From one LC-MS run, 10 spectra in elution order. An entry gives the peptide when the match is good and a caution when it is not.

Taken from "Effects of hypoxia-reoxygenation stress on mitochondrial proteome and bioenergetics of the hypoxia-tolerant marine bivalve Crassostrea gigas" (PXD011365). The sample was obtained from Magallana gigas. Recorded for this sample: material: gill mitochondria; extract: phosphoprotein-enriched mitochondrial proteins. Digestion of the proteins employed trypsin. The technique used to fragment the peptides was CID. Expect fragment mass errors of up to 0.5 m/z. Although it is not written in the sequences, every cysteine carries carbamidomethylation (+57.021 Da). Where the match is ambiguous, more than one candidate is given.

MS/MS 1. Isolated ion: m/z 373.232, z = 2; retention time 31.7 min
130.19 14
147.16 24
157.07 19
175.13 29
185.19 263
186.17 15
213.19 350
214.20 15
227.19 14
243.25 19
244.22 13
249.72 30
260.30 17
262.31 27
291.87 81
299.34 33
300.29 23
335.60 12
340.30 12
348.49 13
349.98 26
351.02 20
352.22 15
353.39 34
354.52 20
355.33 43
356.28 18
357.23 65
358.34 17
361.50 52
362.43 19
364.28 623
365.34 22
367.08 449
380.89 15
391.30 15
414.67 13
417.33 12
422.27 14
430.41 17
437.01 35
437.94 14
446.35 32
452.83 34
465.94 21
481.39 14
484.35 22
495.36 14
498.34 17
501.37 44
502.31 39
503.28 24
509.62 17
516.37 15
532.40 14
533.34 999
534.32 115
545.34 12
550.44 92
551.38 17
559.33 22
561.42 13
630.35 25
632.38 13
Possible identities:
1) LVSALSR (60%)
Fragment ions:
- y1, 175.13
- a2, 185.19
- b2, 213.19
- y2, 262.31
- y3-18, 357.23
- y3-18 isotope, 358.34
- prec-18^2, 364.28
- y4, 446.35
- b5, 484.35
- y5, 533.34
- y5 isotope, 534.32

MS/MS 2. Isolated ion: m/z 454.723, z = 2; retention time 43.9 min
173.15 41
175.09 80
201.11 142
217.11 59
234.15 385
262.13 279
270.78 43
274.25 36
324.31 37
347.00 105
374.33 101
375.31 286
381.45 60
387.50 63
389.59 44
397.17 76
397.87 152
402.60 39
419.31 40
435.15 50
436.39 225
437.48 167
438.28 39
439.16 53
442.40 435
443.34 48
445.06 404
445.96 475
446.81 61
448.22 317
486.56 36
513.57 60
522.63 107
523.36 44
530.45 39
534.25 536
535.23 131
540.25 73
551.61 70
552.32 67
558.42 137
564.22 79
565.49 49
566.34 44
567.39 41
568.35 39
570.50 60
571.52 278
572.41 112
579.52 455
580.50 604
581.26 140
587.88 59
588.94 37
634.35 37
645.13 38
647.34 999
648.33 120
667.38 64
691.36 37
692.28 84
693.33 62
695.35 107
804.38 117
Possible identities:
1) NFLCQAR (70%)
Fragment ions:
- y1, 175.09
- a2, 234.15
- b2, 262.13
- y3, 374.33
- b3, 375.31
- y6^2, 397.87
- prec-18^2, 445.96
- y4, 534.25
- y5, 647.34
- y5 isotope, 648.33

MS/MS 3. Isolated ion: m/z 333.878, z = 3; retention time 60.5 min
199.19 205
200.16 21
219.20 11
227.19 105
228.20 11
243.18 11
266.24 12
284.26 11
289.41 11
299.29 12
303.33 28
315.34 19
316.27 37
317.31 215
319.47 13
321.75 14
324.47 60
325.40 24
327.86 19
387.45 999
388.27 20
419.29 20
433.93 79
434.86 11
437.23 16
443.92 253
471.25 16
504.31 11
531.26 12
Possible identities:
1) LILEIDKR (70%)
Fragment ions:
- a2, 199.19
- b2, 227.19
- y2, 303.33
- y6^2, 387.45
- y7^2, 443.92

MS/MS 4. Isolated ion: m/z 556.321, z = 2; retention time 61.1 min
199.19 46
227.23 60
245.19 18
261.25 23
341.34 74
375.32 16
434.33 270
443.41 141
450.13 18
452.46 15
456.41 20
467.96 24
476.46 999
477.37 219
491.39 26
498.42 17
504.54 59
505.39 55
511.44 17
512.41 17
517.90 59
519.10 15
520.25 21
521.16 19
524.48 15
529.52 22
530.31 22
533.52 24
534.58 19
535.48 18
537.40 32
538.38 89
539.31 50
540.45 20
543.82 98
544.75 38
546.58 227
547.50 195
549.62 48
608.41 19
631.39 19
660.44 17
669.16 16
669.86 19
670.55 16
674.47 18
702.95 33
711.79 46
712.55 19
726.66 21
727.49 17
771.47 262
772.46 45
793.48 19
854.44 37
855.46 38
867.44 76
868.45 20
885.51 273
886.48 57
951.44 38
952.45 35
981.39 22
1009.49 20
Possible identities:
1) LLNPAVEVEK (75%)
Fragment ions:
- a2, 199.19
- b2, 227.23
- b3, 341.34
- y3, 375.32
- y8-18^2, 434.33
- y8^2, 443.41
- b5-18, 491.39
- b6, 608.41
- y7, 771.47
- y7 isotope, 772.46
- y8-18, 867.44
- y8, 885.51
- y8 isotope, 886.48

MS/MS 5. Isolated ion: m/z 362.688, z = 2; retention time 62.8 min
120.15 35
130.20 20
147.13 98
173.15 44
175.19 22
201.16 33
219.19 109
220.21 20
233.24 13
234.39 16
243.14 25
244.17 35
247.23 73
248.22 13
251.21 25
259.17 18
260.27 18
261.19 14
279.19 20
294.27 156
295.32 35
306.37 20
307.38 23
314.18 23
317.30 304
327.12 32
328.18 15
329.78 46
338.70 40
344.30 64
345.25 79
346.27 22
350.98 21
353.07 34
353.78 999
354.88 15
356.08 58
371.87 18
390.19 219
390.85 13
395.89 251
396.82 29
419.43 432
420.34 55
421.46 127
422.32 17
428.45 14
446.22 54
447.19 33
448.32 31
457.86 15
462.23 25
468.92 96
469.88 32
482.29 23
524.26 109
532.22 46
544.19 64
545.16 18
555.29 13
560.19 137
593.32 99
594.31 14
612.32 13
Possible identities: unidentified

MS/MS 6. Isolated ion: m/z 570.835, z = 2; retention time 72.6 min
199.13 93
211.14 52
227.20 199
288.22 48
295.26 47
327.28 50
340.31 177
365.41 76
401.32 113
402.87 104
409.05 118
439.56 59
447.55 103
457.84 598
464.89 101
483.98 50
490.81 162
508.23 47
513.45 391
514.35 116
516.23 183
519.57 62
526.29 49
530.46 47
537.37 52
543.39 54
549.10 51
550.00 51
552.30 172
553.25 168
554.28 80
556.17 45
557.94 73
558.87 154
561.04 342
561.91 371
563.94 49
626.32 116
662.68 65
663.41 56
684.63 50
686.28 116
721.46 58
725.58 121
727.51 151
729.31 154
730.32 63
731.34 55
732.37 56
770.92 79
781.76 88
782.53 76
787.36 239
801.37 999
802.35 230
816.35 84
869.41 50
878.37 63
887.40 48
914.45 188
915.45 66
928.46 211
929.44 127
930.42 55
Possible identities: no confident match

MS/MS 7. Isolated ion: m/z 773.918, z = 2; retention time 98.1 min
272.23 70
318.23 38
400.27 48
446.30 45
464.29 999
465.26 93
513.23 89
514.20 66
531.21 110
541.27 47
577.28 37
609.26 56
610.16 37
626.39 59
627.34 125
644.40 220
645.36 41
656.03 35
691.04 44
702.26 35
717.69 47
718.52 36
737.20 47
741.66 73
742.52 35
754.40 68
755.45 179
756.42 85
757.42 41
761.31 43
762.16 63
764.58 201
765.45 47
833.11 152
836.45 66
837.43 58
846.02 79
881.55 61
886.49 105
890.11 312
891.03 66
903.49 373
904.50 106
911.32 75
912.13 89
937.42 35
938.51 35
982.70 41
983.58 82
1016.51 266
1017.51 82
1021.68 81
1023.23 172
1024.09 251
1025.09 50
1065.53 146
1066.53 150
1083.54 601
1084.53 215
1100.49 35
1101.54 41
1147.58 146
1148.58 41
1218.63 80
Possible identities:
1) TNLAMIQPTIPGYK (90%)
Bond coverage: 6 of 13; Residues whose order the peaks leave open: T1-L3, Q7-T9, P11-K14
Fragment ions:
- b4, 400.27
- y4-18, 446.30
- y4, 464.29
- y4 isotope, 465.26
- b5-18, 513.23
- b5, 531.21
- y5, 577.28
- b6-18, 626.39
- b6-17, 627.34
- b6, 644.40
- b6 isotope, 645.36
- b7-18, 754.40
- y8-17, 886.49
- y8, 903.49
- y8 isotope, 904.50
- y9, 1016.51
- y9 isotope, 1017.51
- b10-18, 1065.53
- b10-17, 1066.53
- b10, 1083.54
- b10 isotope, 1084.53
- y10, 1147.58
- y10 isotope, 1148.58
- y11, 1218.63

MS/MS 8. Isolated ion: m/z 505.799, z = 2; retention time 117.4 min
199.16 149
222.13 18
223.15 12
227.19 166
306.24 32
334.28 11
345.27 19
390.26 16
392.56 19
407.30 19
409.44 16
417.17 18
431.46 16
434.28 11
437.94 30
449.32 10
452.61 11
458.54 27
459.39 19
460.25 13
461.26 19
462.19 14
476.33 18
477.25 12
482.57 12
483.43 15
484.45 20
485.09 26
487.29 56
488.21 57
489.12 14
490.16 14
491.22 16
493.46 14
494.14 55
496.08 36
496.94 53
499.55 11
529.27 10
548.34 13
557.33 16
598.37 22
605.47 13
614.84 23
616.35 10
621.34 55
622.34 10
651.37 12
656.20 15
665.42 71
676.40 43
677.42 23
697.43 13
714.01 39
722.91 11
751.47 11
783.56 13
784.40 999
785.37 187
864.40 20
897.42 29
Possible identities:
1) LLYDVFIK (90%)
Bond coverage: 4 of 7; Residues whose order the peaks leave open: D4-I7
Fragment ions:
- a2, 199.16
- b2, 227.19
- b4-18, 487.29
- prec-18^2, 496.94
- y5, 621.34
- y5 isotope, 622.34
- y6, 784.40
- y6 isotope, 785.37
- b7, 864.40
- y7, 897.42

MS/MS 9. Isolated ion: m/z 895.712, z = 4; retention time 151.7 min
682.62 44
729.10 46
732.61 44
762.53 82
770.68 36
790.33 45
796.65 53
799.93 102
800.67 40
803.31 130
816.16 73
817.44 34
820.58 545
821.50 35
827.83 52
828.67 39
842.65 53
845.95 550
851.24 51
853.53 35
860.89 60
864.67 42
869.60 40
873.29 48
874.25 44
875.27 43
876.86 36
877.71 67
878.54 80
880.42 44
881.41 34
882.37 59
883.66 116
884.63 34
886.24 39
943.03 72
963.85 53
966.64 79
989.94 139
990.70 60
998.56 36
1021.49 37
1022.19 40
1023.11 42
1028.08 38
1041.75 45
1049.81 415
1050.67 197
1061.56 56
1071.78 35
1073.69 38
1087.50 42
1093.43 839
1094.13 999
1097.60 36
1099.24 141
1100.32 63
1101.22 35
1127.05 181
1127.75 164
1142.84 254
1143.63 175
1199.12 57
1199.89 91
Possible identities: unknown

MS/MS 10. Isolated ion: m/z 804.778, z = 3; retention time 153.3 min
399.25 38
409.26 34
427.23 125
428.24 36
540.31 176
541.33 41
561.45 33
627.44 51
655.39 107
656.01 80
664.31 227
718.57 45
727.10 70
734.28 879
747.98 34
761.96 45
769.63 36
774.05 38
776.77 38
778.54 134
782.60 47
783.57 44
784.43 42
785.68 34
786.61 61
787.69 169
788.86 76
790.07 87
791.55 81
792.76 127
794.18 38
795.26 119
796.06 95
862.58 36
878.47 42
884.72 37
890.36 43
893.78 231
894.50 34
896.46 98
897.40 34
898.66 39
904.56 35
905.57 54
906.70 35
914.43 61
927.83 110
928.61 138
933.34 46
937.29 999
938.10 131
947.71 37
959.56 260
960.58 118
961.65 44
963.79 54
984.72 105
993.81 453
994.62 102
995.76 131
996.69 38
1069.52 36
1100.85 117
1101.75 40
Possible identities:
1) (pyro)-QTTIISPTSVDITIPTSLATLTR (90%)
Bond coverage: 7 of 22; Residues whose order the peaks leave open: Q1-T2, T3-I4, P7-I14, T16-L18, A19-R23
Fragment ions:
- b4-18, 409.26
- b4, 427.23
- b4 isotope, 428.24
- b5, 540.31
- b5 isotope, 541.33
- y5, 561.45
- b6, 627.44
- y8, 862.58
- y17^2, 893.78
- b9-18, 894.50
- y18^2, 937.29
- y9, 959.56
- y9 isotope, 960.58
- y19-18^2, 984.72
- y19^2, 993.81
- y21^2, 1100.85